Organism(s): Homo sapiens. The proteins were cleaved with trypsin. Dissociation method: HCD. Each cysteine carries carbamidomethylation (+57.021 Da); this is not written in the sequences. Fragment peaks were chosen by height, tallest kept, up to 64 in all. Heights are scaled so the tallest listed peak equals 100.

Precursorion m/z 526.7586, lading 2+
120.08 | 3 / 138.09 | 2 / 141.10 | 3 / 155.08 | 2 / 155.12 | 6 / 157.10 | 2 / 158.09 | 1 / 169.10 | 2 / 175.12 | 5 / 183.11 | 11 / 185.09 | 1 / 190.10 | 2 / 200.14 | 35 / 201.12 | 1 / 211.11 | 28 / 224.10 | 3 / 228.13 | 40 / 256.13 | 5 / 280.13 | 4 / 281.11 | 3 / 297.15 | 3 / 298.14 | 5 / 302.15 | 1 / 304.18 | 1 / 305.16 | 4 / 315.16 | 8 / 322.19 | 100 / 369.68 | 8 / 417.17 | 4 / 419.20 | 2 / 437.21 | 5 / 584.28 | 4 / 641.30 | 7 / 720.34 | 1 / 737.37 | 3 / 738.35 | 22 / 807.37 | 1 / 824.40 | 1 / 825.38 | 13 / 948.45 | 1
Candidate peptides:
1. NLSPGFN[Deamidated]FR: 0.99
Modified residues: deamidation on N7 | Monoisotopic mass: 1051.5087 Da | Intensity explained: 90% | Organism: Homo sapiens | Precursor neutral mass: 1051.503 Da
Assigned peaks:
120.08 | 3 = immonium F / 138.09 | 2 = ? / 141.10 | 3 = ? / 155.08 | 2 = int(PG) / 155.12 | 6 = ? / 157.10 | 2 = int(SP-CO) / 158.09 | 1 = y1-NH3 / 169.10 | 2 = ? / 175.12 | 5 = y1 / 183.11 | 11 = int(LS-H2O) / 185.09 | 1 = int(SP) / 190.10 | 2 = ? / 200.14 | 35 = a2 / 201.12 | 1 = int(LS) / 211.11 | 28 = b2-NH3 / 224.10 | 3 = ? / 228.13 | 40 = b2 / 256.13 | 5 = ? / 280.13 | 4 = ? / 281.11 | 3 = ? / 297.15 | 3 = b3-H2O / 298.14 | 5 = b3-NH3 / 302.15 | 1 = int(PGF) / 304.18 | 1 = y2-H2O / 305.16 | 4 = y2-NH3 / 315.16 | 8 = b3 / 322.19 | 100 = y2 / 369.68 | 8 = y6 2+ / 417.17 | 4 = int(PGFN[Deamidated]) / 419.20 | 2 = y3-H2O / 437.21 | 5 = y3 / 584.28 | 4 = y4 / 641.30 | 7 = y5 / 720.34 | 1 = ? / 737.37 | 3 = ? / 738.35 | 22 = y6 / 807.37 | 1 = y7-H2O / 824.40 | 1 = ? / 825.38 | 13 = y7 / 948.45 | 1 = ?